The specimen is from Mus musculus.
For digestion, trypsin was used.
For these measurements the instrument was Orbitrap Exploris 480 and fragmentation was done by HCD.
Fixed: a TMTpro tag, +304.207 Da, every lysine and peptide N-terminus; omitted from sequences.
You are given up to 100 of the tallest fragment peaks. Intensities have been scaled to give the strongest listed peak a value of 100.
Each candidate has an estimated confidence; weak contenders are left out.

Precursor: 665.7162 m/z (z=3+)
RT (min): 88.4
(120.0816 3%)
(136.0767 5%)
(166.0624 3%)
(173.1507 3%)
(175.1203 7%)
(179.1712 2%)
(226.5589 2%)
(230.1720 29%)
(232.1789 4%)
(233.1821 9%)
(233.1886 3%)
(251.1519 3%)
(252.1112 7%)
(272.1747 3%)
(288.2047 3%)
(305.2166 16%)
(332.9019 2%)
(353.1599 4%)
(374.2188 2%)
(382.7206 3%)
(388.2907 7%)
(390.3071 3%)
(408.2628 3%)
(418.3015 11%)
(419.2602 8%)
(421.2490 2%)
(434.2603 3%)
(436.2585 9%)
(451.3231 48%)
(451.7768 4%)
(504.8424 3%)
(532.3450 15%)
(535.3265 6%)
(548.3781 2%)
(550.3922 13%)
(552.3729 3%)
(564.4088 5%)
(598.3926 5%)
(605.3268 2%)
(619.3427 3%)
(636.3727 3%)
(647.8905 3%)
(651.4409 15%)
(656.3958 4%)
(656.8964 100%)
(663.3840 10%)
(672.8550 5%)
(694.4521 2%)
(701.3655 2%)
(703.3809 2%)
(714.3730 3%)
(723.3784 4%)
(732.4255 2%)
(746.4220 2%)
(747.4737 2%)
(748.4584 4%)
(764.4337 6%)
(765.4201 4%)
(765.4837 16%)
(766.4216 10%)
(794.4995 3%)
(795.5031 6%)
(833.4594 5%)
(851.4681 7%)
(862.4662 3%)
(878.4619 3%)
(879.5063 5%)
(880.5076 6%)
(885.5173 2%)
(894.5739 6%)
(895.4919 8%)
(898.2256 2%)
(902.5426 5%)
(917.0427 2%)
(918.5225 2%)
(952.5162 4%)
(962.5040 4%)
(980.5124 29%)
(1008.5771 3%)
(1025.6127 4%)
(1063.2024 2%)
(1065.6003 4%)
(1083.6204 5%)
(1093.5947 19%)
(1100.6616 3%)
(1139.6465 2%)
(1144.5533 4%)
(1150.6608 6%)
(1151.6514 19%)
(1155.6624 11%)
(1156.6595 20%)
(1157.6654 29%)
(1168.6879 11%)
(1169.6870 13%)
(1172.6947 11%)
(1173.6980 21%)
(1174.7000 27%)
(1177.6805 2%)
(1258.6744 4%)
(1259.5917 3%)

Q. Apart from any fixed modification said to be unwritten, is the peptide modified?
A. No.

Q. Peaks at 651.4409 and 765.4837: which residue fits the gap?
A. It works out to 114.0428, which fits asparagine (N) (residue mass 114.0429).

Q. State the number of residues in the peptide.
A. It contains 12 residues.

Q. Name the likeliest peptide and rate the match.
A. NLMTSEIHNTVK, 99%

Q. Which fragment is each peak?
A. 451.3231 is y1; 550.3922 is y2; 651.4409 is y3; 765.4837 is y4; 902.5426 is y5; 451.7768 is y5++; 419.2602 is b1; 532.3450 is b2; 663.3840 is b3; 764.4337 is b4; 851.4681 is b5; 980.5124 is b6; 1093.5947 is b7; 672.8550 is b9++; 723.3784 is b10++; 747.4737 is y4-H2O; 748.4584 is y4-NH3; 885.5173 is y5-NH3; 746.4220 is b4-H2O; 833.4594 is b5-H2O; 962.5040 is b6-H2O; 714.3730 is b10-H2O++; 952.5162 is a6; 1065.6003 is a7; 353.1599 is int. HNT; 305.2166 is intact tag

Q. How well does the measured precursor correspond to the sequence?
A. theoretical_mz=665.7111; error=+7.6 ppm.

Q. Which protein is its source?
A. Centromere/kinetochore protein zw10 homolog (Zw10, O54692), residues 413 to 424.

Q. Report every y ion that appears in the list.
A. y1, y2, y3, y4 and y5.